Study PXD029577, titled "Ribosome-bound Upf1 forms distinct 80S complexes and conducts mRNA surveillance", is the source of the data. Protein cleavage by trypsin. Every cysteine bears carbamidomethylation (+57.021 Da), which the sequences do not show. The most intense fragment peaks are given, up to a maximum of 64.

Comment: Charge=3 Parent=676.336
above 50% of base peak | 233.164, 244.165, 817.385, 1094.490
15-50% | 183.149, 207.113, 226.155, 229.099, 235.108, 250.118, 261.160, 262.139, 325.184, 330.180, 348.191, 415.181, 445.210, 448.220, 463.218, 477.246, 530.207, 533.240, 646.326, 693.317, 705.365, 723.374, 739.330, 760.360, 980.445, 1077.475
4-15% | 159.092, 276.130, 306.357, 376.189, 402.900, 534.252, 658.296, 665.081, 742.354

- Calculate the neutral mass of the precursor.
  It is 2025.986 Da, since (m/z − 1.00728) × 3 gives that value.

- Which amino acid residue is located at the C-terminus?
  K = lysine.

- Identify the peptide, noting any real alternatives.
  LFSFLDPLNYGNICEPK
Assignment confidence: 0.99

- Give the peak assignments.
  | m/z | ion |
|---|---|
| 207.113 | internal FS-CO |
| 226.155 | y2-H2O+ |
| 233.164 | a2+ |
| 235.108 | internal FS |
| 244.165 | y2+ |
| 261.160 | b2+ |
| 325.184 | internal PLN |
| 330.180 | b3-H2O+ |
| 348.191 | b3+ |
| 448.220 | internal LNYG |
| 463.218 | internal SFLD |
| 477.246 | b4-H2O+ |
| 533.240 | y4+ |
| 646.326 | y5+ |
| 705.365 | b6-H2O+ |
| 723.374 | b6+ |
| 742.354 | y6-H2O+ |
| 760.360 | y6+ |
| 817.385 | y7+ |
| 980.445 | y8+ |
| 1077.475 | y9-NH3+ |
| 1094.490 | y9+ |

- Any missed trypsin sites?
  None.

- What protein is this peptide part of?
  Nucleoporin NUP192 (NUP192, P47054), residues 1194 to 1210.

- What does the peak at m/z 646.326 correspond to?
  mz=646.326; ion=y5+; description=the last 5 residues (ICEPK), charge 1+

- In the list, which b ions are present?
  b2, b3 and b6.